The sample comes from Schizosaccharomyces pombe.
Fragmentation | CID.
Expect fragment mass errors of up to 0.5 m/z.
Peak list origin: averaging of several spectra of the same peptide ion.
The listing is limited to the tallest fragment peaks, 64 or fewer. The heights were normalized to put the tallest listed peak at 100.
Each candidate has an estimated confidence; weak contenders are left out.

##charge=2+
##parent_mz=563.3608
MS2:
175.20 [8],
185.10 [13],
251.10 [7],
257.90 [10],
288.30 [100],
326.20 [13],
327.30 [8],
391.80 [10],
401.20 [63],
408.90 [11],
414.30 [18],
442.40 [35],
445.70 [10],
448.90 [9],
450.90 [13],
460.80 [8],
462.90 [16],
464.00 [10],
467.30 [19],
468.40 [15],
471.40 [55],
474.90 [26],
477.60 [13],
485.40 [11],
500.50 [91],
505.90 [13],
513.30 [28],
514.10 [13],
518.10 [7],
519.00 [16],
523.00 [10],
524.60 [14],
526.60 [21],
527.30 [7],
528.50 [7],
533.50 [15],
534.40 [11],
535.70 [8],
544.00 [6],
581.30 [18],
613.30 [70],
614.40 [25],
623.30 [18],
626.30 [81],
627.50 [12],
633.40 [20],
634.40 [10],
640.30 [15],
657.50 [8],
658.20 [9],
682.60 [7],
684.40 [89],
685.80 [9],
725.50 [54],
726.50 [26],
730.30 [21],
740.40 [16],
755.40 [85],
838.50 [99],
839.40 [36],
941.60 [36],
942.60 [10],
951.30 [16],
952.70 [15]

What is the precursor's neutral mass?
Computed: 1124.707 Da. Method: (m/z − 1.00728) × 2.

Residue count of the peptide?
It contains 10 residues.

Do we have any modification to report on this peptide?
Modifications to report: none.

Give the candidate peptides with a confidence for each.
LAWAALVLIR
Est. probability: 0.99

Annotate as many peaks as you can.
175.20	y1 +R
288.30	y2 +I
401.20	y3 +L
500.50	y4 +V
613.30	y5 +L
684.40	y6 +A
755.40	y7 +A
941.60	y8 +W
471.40	y8^2+
185.10	b2 +LA
442.40	b4 +WA
513.30	b5 +A
626.30	b6 +L
725.50	b7 +V
838.50	b8 +L
414.30	a4
614.40	y5 13C
726.50	b7 13C
839.40	b8 13C
942.60	y8 13C

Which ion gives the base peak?
Assignment for m/z 288.30: y2, i.e. the last 2 residues (IR), charge 1+.

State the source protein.
Ribonuclease P/MRP protein subunit POP5 (SPCC830.09c, Q9UU90), residues 85 to 94.

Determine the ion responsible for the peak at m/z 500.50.
m/z: 500.50 | Ion: y4 | Description: the last 4 residues (VLIR), charge 1+

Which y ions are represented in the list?
y1, y2, y3, y4, y5, y6, y7 and y8.